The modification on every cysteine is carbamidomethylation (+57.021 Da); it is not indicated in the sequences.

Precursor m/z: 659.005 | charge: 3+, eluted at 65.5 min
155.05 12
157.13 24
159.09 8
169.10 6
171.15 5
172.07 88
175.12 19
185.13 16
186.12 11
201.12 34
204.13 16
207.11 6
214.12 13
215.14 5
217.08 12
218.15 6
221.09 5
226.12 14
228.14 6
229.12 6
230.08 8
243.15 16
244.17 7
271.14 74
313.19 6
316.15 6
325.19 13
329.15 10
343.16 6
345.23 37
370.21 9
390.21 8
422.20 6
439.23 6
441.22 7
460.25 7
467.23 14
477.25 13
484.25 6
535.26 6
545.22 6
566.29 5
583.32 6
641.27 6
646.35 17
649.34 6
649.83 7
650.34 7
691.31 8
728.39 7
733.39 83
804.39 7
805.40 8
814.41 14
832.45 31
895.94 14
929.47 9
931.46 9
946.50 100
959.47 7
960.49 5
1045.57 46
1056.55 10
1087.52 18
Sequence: not identified

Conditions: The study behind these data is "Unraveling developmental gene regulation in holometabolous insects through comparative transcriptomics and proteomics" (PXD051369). The specimen is from Bombyx mori. Proteins were cut into peptides with trypsin. Fragment spectra were generated by HCD and measured on Orbitrap Exploris 480.